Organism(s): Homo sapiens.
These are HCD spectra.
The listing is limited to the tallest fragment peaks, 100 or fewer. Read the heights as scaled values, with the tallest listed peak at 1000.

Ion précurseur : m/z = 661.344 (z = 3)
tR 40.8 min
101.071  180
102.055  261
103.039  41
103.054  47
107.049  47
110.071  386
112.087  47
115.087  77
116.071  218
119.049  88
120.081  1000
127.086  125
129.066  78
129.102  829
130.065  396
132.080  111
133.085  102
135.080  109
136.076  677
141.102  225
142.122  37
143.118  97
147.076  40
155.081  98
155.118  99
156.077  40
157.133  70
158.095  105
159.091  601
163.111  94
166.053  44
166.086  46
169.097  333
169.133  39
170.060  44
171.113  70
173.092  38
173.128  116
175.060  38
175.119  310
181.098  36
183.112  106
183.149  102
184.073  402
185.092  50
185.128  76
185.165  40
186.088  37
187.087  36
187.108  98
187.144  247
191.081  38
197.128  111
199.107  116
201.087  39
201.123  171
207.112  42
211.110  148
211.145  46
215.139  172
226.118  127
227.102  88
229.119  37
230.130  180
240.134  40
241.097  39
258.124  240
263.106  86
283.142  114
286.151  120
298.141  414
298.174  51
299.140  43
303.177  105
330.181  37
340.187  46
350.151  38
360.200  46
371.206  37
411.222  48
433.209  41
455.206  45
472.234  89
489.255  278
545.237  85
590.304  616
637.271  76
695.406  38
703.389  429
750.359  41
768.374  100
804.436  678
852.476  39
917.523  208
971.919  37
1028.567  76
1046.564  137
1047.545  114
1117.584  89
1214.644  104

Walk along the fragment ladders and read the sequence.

The neutral mass of the precursor (m/z 661.344, 3+) is 1981.010 Da.

Reading from the C-terminal end, the y series starts at water plus a proton (19.018):
y1 175.119: +156.101 = R
y2 303.177: +128.058 = Q
y3 489.255: +186.078 = W
y4 590.304: +101.049 = T
y5 703.389: +113.085 = L/I
y6 804.436: +101.047 = T
y7 917.523: +113.087 = L/I
y8 1046.564: +129.041 = E
y9 1117.584: +71.020 = A
y10 1214.644: +97.060 = P
MH+ - last y ion: 767.37 = a gap of unknown composition

b-ion ladder, read starting at the N-terminus, from a single proton (1.007):
b2 258.124: +257.117 = maybe A + W, or E + Q; order not shown
b3 371.206: +113.082 = L/I
b 768.374: +397.168 = a gap of unknown composition

What the steps support is {257.117}L{397.168}PAELTLTWQR; they leave the rest open. Read L as L or I.

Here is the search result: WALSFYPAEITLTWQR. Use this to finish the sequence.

The gap of 257.117 is WA, calculated 257.116.
The gap of 397.168 is SFY, calculated 397.164.
Its calculated mass is 1981.010 Da, and the precursor gives 1981.010.

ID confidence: near certain
Peak identities:
| m/z | ion |
|---|---|
| 101.071 | imm. Q |
| 102.055 | imm. E |
| 112.087 | imm. R-NH3 |
| 120.081 | imm. F |
| 136.076 | imm. Y |
| 141.102 | internal PA-CO |
| 157.133 | internal AL-CO |
| 158.095 | y1-NH3 |
| 159.091 | imm. W |
| 169.097 | internal PA |
| 173.092 | internal AE-CO |
| 173.128 | internal LS-CO |
| 175.119 | y1 |
| 183.112 | internal LS-H2O |
| 185.128 | internal AL |
| 187.144 | internal IT-CO |
| 197.128 | internal IT-H2O |
| 201.087 | internal AE |
| 201.123 | internal LS |
| 215.139 | internal IT |
| 230.130 | a2 |
| 258.124 | b2 |
| 286.151 | y2-NH3 |
| 298.141 | internal PAE |
| 303.177 | y2 |
| 371.206 | b3 |
| 411.222 | internal PAEI |
| 472.234 | y3-NH3 |
| 489.255 | y3 |
| 590.304 | y4 |
| 703.389 | y5 |
| 750.359 | b6-H2O |
| 768.374 | b6 |
| 804.436 | y6 |
| 917.523 | y7 |
| 1028.567 | y8-H2O |
| 1046.564 | y8 |
| 1117.584 | y9 |
| 1214.644 | y10 |